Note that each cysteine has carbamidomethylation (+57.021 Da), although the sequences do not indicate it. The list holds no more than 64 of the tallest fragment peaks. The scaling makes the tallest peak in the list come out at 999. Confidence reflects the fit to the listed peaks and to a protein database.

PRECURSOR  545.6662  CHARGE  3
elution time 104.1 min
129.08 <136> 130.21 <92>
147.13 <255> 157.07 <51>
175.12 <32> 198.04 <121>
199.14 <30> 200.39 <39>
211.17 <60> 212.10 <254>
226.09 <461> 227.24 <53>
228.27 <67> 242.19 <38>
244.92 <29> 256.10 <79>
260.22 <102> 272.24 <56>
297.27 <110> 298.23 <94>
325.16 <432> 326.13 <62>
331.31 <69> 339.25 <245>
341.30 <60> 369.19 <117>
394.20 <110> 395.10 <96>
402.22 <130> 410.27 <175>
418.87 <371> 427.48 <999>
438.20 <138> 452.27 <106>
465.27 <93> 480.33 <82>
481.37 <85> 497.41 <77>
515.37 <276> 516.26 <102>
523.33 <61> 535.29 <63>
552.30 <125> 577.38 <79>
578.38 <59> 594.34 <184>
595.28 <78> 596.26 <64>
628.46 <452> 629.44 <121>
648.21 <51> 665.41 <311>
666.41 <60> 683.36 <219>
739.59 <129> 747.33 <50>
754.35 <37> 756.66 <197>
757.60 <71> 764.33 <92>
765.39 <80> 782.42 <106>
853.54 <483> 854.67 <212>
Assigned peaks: y1 147.13; y2 260.22; y3 331.31; y4 402.22; y5 515.37; y6 628.46; y8 853.54; y8^2+ 427.48; b2 211.17; b3 325.16; b4 438.20; b7 683.36; b8 782.42; y1-18 129.08; y2-18 242.19; b7-18 665.41; a3 297.27; a4 410.27; y5 isotope 516.26; y6 isotope 629.44; y8 isotope 854.67
Hits:
  LPNISASVPQLLAAIK - high
Elemental formula: C75H131N19O21 | Mass error: +0.0 ppm | Bonds covered: 11 of 15 | Protein: Isocitrate dehydrogenase [NADP] (MSMEG_1654, A0QSZ3) | Residues: 85-100 | Species: Mycolicibacterium smegmatis | Residues whose order the peaks leave open: L1-P2, S5-S7, P9-Q10

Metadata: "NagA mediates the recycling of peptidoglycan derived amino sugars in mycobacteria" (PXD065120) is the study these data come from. Origin (species): Mycolicibacterium smegmatis. Enzyme: trypsin. The instrument used was Orbitrap Fusion. Expect fragment mass errors of up to 0.5 m/z.